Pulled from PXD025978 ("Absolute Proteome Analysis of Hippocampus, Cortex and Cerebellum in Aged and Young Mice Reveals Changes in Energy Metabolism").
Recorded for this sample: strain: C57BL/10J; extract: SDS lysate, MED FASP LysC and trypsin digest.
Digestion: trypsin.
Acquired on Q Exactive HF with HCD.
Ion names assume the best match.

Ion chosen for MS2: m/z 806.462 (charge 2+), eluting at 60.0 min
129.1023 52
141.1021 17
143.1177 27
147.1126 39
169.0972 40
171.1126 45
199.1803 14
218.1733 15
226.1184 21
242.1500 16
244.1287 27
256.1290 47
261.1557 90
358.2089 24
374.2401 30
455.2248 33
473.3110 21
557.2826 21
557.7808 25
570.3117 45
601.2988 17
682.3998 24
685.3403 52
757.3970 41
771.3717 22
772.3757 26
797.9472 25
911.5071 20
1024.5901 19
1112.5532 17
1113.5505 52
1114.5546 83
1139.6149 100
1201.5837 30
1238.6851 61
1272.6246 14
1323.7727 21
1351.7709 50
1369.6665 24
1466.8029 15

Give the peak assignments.
129.1023 = y1-H2O, 143.1177 = a2, 147.1126 = y1, 171.1126 = b2, 244.1287 = y2-NH3, 261.1557 = y2, 374.2401 = y3, 473.3110 = y4, 570.3117 = b10(2+), 682.3998 = b6, 797.9472 = parent-NH3(2+), 911.5071 = b8, 1024.5901 = b9, 1139.6149 = b10, 1238.6851 = b11, 1323.7727 = a12, 1351.7709 = b12

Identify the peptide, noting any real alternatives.
* GLNRIQTQIDVINK, very high, 99%
Probably mixed in: GIAPASPMLGNAGNPNK, 2+, precursor 804.91. Ions: 242.1500 = b3, 358.2089 = y3, 771.3717 = y8, 1112.5532 = y11